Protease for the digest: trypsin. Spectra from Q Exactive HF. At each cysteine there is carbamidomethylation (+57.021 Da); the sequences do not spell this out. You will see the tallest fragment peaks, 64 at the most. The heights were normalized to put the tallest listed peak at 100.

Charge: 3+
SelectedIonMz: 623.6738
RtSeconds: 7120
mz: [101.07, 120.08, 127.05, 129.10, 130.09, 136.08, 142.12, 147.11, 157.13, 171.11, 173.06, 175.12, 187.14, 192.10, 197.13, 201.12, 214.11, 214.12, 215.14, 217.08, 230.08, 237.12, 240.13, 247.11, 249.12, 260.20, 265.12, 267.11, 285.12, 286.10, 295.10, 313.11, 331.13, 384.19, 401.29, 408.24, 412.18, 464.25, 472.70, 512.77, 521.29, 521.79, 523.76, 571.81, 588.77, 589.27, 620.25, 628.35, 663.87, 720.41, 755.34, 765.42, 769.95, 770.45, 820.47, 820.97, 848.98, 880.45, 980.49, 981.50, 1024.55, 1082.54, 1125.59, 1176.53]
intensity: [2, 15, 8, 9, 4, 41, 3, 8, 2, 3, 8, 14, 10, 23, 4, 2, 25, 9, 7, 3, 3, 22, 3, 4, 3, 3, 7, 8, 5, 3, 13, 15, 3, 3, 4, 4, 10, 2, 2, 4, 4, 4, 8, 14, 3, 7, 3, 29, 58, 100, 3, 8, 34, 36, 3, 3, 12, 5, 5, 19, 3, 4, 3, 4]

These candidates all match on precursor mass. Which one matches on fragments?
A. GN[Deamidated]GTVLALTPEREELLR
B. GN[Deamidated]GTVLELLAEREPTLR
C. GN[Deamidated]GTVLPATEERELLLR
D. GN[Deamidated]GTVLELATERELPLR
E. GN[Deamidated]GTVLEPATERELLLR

Answer: A
The number of matched b and y ions is 14 for A, 9 for B, 10 for C, 9 for D and 10 for E.

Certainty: 0.98
Annotated peaks: 173.06 b(2) | 175.12 y(1) | 187.14 int(LT-CO) | 197.13 int(LT-H2O) | 201.12 int(TV) | 215.14 int(LT) | 230.08 b(3) | 313.11 b(4)-H2O | 331.13 b(4) | 401.29 y(3) | 408.24 y(6) 2+ | 412.18 b(5)-H2O | 464.25 y(7)-NH3 2+ | 512.77 y(8)-NH3 2+ | 521.29 y(8) 2+ | 521.79 y(8) 2+ iso1 | 571.81 y(9) 2+ | 628.35 y(10) 2+ | 663.87 y(11) 2+ | 720.41 y(12) 2+ | 769.95 y(13) 2+ | 770.45 y(13) 2+ iso1 | 820.47 y(14) 2+ | 820.97 y(14) 2+ iso1 | 848.98 y(15) 2+ | 1024.55 y(8)-NH3 | 1125.59 y(9)-NH3